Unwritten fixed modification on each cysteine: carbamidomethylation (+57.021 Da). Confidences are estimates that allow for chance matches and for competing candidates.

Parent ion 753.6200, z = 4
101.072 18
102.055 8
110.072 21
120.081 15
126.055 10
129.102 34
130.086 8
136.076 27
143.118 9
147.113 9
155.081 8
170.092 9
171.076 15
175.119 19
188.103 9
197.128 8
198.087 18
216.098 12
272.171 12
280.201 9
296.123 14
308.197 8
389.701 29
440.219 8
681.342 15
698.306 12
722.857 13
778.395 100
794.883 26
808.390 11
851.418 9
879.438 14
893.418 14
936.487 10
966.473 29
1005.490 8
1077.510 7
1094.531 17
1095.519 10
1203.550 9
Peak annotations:
778.395	y8
966.473	y10
389.701	y8++
110.072	imm H
175.119	y1
198.087	b2-H2O
101.072	a1
1094.531	y11
681.342	y7
296.123	b3-NH3
879.438	y9
893.418	b18-H2O++
272.171	y2
216.098	b2
698.306	PGREEE internal
188.103	a2
102.055	imm E
308.197	PPL internal
440.219	y9++
155.081	PG internal
1077.510	y11-NH3
Best candidate: QSPPLPGREEEPGLGDSGIQSTPGSGHAPR at M+1
Match confidence: 0.85
Close rivals: something unlisted, probability 0.15
Mods: none; Chemical formula: C126H200N40O46; Share of listed intensity explained: 61%; Protein match: Palmitoyltransferase ZDHHC5 (ZDHHC5, Q9C0B5); Species: Homo sapiens; Measured neutral mass: 3010.451 Da (M+1 peak)

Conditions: Organism of origin: Homo sapiens. Experimental condition: material: peripheral blood mononuclear cells; treatment: untreated control; extract: nuclear proteins; method: Q Exactive LC-MS/MS. Proteolysis was carried out with trypsin. How were the ions fragmented? By HCD.